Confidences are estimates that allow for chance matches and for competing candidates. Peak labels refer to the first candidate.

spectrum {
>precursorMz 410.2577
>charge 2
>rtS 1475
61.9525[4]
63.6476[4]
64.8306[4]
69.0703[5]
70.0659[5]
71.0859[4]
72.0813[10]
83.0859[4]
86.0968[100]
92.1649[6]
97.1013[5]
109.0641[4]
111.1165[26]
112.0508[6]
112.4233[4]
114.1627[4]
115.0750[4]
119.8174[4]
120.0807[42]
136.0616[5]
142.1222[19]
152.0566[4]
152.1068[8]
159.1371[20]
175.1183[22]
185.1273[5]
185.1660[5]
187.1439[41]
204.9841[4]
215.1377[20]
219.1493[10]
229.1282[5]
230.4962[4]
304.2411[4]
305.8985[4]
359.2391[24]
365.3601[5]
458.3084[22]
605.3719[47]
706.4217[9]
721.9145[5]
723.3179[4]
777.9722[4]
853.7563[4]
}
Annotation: 72.0813 = imm(V), 86.0968 = imm(L/I), 120.0807 = imm(F), 175.1183 = y1, 185.1273 = LA internal, 187.1439 = a2, 215.1377 = b2, 229.1282 = y2-NH3, 359.2391 = y3, 458.3084 = y4, 605.3719 = y5, 706.4217 = y6
First choice: LTFVLAR [near certain]
Calculated monoisotopic mass: 818.5014 Da | Intensity explained: 63% | Bond coverage: 5 of 6 | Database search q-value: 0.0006 | From protein: 3-dehydroquinate synthase (aroB, B8H332) | Taxon: Caulobacter vibrioides

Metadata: The sample was prepared from Caulobacter vibrioides NA1000. The study examines three hipBA toxin-antitoxin modules in Caulobacter crescentus and their role in antibiotic persistence and phosphorylation of aminoacyl-tRNA synthetases. These runs are an initial phosphoproteome of unstressed wild-type NA1000 in exponential growth, analysed as strong cation exchange fractions enriched for phosphopeptides. Sample conditions: strain: NA1000; material: cells; genotype: wild type; time: exponential phase; medium: PYE; extract: SCX fraction, IMAC phosphopeptide enrichment. The digesting enzyme was trypsin. Instrument: Q Exactive, HCD.